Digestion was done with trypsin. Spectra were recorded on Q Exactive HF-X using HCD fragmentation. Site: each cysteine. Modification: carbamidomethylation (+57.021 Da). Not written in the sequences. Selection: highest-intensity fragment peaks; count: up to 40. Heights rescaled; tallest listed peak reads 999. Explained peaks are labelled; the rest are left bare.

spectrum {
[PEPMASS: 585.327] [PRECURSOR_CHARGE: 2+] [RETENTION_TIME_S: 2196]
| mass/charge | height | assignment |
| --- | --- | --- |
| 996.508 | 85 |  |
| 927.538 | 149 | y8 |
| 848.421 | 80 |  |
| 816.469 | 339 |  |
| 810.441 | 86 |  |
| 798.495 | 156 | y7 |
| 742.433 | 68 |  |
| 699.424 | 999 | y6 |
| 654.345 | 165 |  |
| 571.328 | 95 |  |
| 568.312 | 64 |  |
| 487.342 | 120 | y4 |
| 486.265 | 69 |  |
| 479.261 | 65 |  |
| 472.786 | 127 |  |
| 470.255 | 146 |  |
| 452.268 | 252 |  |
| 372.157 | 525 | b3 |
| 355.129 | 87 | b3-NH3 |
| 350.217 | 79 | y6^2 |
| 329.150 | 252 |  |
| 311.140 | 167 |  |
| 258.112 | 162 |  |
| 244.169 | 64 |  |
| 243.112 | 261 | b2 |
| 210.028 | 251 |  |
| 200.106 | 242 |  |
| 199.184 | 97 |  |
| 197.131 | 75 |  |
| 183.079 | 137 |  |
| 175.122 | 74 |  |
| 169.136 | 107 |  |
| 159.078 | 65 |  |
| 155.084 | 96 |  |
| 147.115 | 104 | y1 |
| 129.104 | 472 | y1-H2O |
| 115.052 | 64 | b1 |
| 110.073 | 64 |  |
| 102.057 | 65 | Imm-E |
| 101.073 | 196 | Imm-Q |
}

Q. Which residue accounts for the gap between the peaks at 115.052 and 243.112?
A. Here the gap is 128.060, a match for glutamine (Q) with its residue mass of 128.059.

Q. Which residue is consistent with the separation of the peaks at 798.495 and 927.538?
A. Gap 129.043: glutamate (E), residue mass 129.043.

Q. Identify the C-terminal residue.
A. Lysine, i.e. K.

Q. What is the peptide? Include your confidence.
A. [+43.0058]-AQEVPDAIRK (probable, 90%)

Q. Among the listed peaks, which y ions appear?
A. y1, y4, y6, y7 and y8.

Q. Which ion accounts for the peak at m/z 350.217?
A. The m/z 350.217 peak is y6^2, meaning the last 6 residues (PDAIRK), charge 2+.